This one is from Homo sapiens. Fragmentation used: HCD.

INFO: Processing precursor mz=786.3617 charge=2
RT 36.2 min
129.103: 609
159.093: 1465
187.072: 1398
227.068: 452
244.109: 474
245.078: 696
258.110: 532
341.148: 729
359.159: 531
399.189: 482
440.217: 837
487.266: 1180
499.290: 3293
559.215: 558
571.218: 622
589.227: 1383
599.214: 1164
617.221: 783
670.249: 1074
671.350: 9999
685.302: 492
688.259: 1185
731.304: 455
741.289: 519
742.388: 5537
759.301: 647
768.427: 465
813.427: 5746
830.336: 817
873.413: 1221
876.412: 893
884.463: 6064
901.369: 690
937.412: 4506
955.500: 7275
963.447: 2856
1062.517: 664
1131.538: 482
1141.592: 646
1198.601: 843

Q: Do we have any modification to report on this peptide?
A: No, none to report.

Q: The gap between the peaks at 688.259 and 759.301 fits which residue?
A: Taking the difference yields 71.042, in agreement with alanine (A), residue mass 71.037.

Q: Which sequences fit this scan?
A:
1. EDEGWAAAAPSPGSAR 99%

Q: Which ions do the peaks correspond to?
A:
y5: 487.27
y7 +PS: 671.35
y8 +A: 742.39
y9 +A: 813.43
y10 +A: 884.46
y11 +A: 955.50
y12 +W: 1141.59
y13 +G: 1198.60
b2 +ED: 245.08
b5 +EGW: 617.22
b6 +A: 688.26
b7 +A: 759.30
b8 +A: 830.34
b9 +A: 901.37
b2-H2O: 227.07
b5-H2O: 599.21
b6-H2O: 670.25
b7-H2O: 741.29
a5: 589.23
a7: 731.30
internal-EG: 187.07
internal-GW: 244.11
immonium W: 159.09

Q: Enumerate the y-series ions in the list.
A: y5, y7, y8, y9, y10, y11, y12 and y13.